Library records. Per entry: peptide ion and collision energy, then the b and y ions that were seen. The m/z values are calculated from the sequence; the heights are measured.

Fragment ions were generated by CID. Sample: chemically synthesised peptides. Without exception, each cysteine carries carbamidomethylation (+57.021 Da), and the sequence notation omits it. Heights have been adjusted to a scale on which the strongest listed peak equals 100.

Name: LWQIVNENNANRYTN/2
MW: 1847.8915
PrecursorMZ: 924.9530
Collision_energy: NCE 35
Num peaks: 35
300.171 8 b(2)
397.172 9 y(3)
426.702 1 y(7)^2
428.229 27 b(3)
483.723 1 y(8)^2
541.313 19 b(4)
548.244 1 y(9)^2
553.273 13 y(4)
605.266 1 y(10)^2
640.382 24 b(5)
654.800 1 y(11)^2
667.316 20 y(5)
711.342 1 y(12)^2
726.871 35 b(12)^2
738.353 19 y(6)
754.425 9 b(6)
775.371 23 y(13)^2
808.402 41 b(13)^2
852.396 21 y(7)
858.926 100 b(14)^2
868.411 8 y(14)^2
883.467 17 b(7)
966.439 25 y(8)
997.510 7 b(8)
1095.481 19 y(9)
1111.553 6 b(9)
1182.590 15 b(10)
1209.524 57 y(10)
1296.633 7 b(11)
1308.593 29 y(11)
1421.677 16 y(12)
1452.734 22 b(12)
1549.735 4 y(13)
1615.798 8 b(13)
1716.845 1 b(14)

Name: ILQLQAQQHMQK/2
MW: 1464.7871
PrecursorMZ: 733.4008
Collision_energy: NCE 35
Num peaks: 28
227.175 6 b(2)
275.171 9 y(2)
355.234 46 b(3)
406.212 24 y(3)
435.716 2 y(7)^2
468.318 12 b(4)
499.745 1 y(8)^2
530.799 4 b(9)^2
543.271 48 y(4)
556.287 19 y(9)^2
596.319 20 b(10)^2
596.377 20 b(5)
620.317 60 y(10)^2
660.348 15 b(11)^2
667.414 19 b(6)
671.329 32 y(5)
676.859 51 y(11)^2
795.472 12 b(7)
799.388 38 y(6)
870.425 100 y(7)
923.531 14 b(8)
998.484 69 y(8)
1060.590 33 b(9)
1111.568 66 y(9)
1191.630 38 b(10)
1239.626 14 y(10)
1319.689 25 b(11)
1352.710 1 y(11)

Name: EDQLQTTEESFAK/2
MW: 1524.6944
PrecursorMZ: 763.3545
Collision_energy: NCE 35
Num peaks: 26
218.150 1 y(2)
245.077 1 b(2)
365.218 6 y(3)
373.135 10 b(3)
406.195 1 y(7)^2
452.250 14 y(4)
486.219 11 b(4)
520.748 1 y(9)^2
577.290 2 y(10)^2
581.293 16 y(5)
614.278 12 b(5)
641.320 10 y(11)^2
710.336 22 y(6)
715.326 6 b(6)
811.383 37 y(7)
816.373 2 b(7)
912.431 100 y(8)
945.416 3 b(8)
1040.490 55 y(9)
1074.459 5 b(9)
1153.573 18 y(10)
1161.491 3 b(10)
1281.632 1 y(11)
1308.559 2 b(11)
1379.596 4 b(12)
1396.659 1 y(12)

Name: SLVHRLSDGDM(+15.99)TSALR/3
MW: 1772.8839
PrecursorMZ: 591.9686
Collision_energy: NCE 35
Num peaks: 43
175.119 3 y(1)
180.124 1 y(3)^2
201.123 12 b(2)
219.129 1 b(4)^2
274.164 2 y(5)^2
288.203 5 y(2)
297.180 6 b(5)^2
300.192 6 b(3)
353.722 5 b(6)^2
359.240 6 y(3)
397.238 14 b(7)^2
405.195 2 y(7)^2
433.705 4 y(8)^2
437.251 11 b(4)
446.272 10 y(4)
454.751 65 b(8)^2
483.262 10 b(9)^2
491.219 10 y(9)^2
534.735 19 y(10)^2
540.775 28 b(10)^2
547.320 28 y(5)
591.277 1 y(11)^2
593.352 1 b(5)
614.293 9 b(11)^2
664.817 5 b(12)^2
669.328 28 y(12)^2
694.355 15 y(6)
706.436 4 b(6)
708.333 13 b(13)^2
737.857 100 y(13)^2
743.851 8 b(14)^2
787.391 87 y(14)^2
793.468 10 b(7)
800.393 11 b(15)^2
809.382 4 y(7)
866.404 34 y(8)
908.495 5 b(8)
965.516 6 b(9)
981.431 7 y(9)
1068.463 2 y(10)
1080.543 1 b(10)
1181.547 1 y(11)
1337.648 1 y(12)

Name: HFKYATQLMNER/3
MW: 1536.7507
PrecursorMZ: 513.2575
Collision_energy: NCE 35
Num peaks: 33
175.119 10 y(1)
207.118 1 b(3)^2
275.126 4 y(4)^2
285.135 14 b(2)
304.162 6 y(2)
324.169 3 b(5)^2
331.668 3 y(5)^2
374.692 10 b(6)^2
395.697 5 y(6)^2
413.230 3 b(3)
418.204 37 y(3)
438.722 18 b(7)^2
446.221 10 y(7)^2
481.740 16 y(8)^2
495.264 47 b(8)^2
549.245 100 y(4)
560.784 3 b(9)^2
563.271 1 y(9)^2
576.293 3 b(4)
617.805 4 b(10)^2
627.319 33 y(10)^2
647.330 13 b(5)
662.329 95 y(5)
682.327 16 b(11)^2
700.853 74 y(11)^2
748.378 7 b(6)
790.388 25 y(6)
876.436 4 b(7)
891.435 5 y(7)
962.472 2 y(8)
989.520 2 b(8)
1120.561 1 b(9)
1125.536 4 y(9)

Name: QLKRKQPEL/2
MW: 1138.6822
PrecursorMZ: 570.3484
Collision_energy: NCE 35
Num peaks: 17
242.150 1 b(2)
261.145 4 y(2)
358.197 100 y(3)
370.245 3 b(3)
440.280 8 b(7)^2
449.777 14 y(7)^2
486.256 9 y(4)
504.801 61 b(8)^2
506.319 9 y(8)^2
526.346 8 b(4)
614.351 8 y(5)
654.441 26 b(5)
770.452 7 y(6)
782.500 80 b(6)
879.552 2 b(7)
898.547 19 y(7)
1011.631 1 y(8)

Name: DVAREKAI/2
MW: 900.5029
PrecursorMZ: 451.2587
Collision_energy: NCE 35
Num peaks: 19
132.102 2 y(1)
203.139 16 y(2)
215.103 14 b(2)
286.140 1 b(3)
286.145 1 b(5)^2
308.692 1 y(5)^2
331.234 4 y(3)
344.211 15 y(6)^2
350.193 4 b(6)^2
385.711 100 b(7)^2
393.745 63 y(7)^2
442.241 46 b(4)
460.277 1 y(4)
571.283 8 b(5)
616.378 6 y(5)
687.415 40 y(6)
699.378 58 b(6)
770.416 11 b(7)
786.483 1 y(7)